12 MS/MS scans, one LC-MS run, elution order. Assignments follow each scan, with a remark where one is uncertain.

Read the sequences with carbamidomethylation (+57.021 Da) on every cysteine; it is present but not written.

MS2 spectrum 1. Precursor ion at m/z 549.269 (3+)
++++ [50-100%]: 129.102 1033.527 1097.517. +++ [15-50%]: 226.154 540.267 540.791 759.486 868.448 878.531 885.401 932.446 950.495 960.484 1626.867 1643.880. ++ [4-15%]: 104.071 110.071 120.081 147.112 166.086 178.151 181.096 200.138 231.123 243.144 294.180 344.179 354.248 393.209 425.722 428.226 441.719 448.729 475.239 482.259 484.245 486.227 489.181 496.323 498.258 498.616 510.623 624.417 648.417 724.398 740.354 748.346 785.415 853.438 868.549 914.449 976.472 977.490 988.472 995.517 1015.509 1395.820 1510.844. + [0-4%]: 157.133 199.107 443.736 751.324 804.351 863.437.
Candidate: no peptide assigned

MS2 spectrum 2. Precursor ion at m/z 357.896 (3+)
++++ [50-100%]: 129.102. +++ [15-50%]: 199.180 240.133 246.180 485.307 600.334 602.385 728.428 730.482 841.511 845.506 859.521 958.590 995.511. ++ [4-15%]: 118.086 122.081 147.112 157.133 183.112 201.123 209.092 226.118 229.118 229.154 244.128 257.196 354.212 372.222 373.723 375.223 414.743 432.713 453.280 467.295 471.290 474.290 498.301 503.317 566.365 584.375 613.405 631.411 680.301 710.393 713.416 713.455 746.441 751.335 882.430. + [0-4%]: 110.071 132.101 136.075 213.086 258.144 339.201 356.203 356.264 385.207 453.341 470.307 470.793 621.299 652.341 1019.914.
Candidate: unidentified

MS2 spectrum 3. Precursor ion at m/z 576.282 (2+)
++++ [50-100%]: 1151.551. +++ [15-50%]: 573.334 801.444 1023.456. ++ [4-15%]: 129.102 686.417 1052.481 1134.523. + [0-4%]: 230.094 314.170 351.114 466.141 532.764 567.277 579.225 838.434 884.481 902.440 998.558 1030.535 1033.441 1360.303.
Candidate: none found

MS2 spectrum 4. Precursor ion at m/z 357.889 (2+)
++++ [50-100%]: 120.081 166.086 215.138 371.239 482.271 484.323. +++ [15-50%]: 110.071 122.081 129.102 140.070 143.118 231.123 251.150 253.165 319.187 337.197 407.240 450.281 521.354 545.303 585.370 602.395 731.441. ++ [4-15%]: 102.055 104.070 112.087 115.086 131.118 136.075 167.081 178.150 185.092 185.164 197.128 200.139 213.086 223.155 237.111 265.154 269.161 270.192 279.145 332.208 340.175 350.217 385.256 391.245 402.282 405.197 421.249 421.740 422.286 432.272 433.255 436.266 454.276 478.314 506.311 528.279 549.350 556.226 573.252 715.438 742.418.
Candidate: unknown

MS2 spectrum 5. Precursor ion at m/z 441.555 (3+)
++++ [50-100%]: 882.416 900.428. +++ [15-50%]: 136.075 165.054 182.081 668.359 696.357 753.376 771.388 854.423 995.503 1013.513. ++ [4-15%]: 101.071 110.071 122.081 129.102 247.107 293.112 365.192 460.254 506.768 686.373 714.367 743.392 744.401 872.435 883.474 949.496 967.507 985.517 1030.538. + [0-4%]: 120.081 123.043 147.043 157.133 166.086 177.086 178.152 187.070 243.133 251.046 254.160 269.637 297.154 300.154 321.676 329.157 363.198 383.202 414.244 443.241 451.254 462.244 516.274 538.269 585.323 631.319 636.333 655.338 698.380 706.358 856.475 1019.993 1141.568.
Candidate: EPRPPHGELQY - firm, 98%
Monoisotopic mass: 1321.6415 Da
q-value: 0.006
Assigned peaks:
882.42  b_8-H2O
900.43  b_8
771.39  b_7
753.38  b_7-H2O
136.08  imm(Y)
995.50  b_9-H2O
696.36  b_6-H2O
1013.51  b_9
182.08  y_1
293.11  y_2-NH3
714.37  b_6
872.44  a_8
985.52  a_9
110.07  imm(H)
743.39  a_7
365.19  b_3-H2O
686.37  a_6
101.07  imm(Q)
1141.57  b_10
585.32  int(PRPPH)
254.16  int(PR)
383.20  b_3
462.24  b_4-H2O
631.32  int(PPHGEL)
300.15  int(GEL)
187.07  int(GE)
243.13  int(EL)

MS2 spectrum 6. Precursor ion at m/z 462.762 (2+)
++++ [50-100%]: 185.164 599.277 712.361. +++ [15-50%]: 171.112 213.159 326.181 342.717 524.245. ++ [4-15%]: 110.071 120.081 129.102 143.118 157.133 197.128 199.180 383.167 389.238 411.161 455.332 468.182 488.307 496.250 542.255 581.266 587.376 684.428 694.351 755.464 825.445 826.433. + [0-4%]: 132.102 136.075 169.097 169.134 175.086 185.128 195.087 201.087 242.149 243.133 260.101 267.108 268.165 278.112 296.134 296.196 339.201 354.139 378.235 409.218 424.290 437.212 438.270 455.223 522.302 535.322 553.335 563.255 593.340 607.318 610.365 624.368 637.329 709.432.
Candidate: VLIGSEHGL - firm, 99%
Monoisotopic mass: 923.5076 Da
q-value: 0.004
Assigned peaks:
712.36  y_7
599.28  y_6
185.16  a_2
213.16  b_2
326.18  y_3
524.25  y_5-H2O
171.11  y_2-H2O
825.45  y_8
581.27  y_6-H2O
411.16  int(GSEH)
694.35  y_7-H2O
542.26  y_5
110.07  imm(H)
455.22  y_4
267.11  int(EH)
437.21  y_4-H2O
132.10  y_1
195.09  int(HG)
354.14  int(SEH)

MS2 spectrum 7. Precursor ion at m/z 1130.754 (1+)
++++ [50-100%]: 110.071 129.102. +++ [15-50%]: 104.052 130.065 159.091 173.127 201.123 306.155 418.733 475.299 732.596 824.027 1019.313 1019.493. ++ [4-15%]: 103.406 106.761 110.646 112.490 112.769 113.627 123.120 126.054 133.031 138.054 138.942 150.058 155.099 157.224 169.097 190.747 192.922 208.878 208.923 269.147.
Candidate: KKAKKLKRM - fair, 65%
Assigned peaks:
104.05  imm(M)
306.16  y_2
150.06  y_1

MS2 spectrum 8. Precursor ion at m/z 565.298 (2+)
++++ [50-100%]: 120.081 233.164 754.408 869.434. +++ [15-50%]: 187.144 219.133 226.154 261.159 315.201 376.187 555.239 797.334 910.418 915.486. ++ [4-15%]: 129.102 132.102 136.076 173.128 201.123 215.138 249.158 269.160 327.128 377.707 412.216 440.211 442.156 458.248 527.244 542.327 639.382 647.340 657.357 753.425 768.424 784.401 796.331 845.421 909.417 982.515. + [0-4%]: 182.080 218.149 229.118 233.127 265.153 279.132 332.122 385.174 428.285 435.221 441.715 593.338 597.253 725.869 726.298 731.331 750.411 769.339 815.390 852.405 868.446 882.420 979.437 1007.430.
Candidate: no peptide assigned

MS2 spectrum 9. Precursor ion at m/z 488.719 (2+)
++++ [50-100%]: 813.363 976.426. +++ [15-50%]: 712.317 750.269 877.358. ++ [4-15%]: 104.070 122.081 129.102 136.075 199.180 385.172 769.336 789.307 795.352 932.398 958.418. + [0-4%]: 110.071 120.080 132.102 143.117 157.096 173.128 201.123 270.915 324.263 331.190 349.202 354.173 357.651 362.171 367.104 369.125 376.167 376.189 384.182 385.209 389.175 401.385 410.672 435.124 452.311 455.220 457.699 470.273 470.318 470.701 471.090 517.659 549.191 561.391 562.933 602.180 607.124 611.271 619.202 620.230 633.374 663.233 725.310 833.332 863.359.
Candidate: none found

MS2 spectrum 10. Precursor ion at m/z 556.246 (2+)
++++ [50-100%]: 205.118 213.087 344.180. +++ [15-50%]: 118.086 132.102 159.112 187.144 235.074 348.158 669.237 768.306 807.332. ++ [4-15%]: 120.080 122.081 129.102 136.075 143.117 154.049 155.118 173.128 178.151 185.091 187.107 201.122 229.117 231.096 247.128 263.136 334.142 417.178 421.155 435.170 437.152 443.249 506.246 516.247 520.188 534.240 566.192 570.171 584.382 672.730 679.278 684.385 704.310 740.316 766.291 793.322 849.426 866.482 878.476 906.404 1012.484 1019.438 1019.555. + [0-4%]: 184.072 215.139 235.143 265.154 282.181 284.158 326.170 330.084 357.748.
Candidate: unknown

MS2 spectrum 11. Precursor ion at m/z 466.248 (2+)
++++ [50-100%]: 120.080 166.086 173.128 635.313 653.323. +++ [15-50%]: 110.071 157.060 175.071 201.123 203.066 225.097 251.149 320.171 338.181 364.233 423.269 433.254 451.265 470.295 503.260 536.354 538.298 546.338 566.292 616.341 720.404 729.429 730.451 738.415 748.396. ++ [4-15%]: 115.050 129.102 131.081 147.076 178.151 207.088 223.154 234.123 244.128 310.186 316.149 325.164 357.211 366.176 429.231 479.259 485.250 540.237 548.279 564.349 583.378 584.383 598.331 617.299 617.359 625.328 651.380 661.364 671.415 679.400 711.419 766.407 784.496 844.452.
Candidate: SDILHSLF - tentative, 60%; alternatively SDILHSIF - speculative, 35%
Mass alone cannot separate the I and L versions.
Assigned peaks, assuming the first:
166.09  y_1
120.08  imm(F)
173.13  int(SL-CO)
653.32  b_6
635.31  b_6-H2O
738.42  a_7
566.29  b_5
748.40  b_7-H2O
451.27  int(ILHS)
203.07  b_2
175.07  a_2
251.15  int(LH)
364.23  int(ILH)
338.18  int(LHS)
201.12  int(SL)
110.07  imm(H)
503.26  y_4
320.17  int(LHS-H2O)
225.10  int(HS)
616.34  y_5
729.43  y_6
538.30  a_5
316.15  b_3
485.25  y_4-H2O
548.28  b_5-H2O
844.45  y_7
479.26  int(DILH)
207.09  int(HS-H2O)
598.33  y_5-H2O
625.33  a_6
429.23  b_4
766.41  b_7
711.42  y_6-H2O
223.15  int(LH-CO)

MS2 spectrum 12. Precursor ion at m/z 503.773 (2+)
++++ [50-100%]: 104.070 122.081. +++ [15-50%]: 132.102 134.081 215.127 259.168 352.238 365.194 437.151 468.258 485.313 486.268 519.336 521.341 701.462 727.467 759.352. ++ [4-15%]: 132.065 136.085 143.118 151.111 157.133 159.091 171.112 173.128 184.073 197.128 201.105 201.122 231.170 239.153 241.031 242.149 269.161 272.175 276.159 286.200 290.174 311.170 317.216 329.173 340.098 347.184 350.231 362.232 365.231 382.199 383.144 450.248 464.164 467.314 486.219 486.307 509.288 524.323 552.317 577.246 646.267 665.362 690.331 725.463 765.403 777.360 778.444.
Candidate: no confident match

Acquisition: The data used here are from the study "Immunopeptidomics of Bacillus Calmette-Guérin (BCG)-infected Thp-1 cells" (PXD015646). Sample details: organism: Homo sapiens infected with Mycobacterium bovis BCG; strain: THP-1; material: macrophage-like cells (PMA-differentiated); treatment: infection with BCG-GFP; extract: HLA class I-bound peptides (W6/32 immunoprecipitation); fraction: pooled odd HPLC fractions. The peptides were not produced by a protease digestion step. Instrument = Orbitrap Fusion Lumos.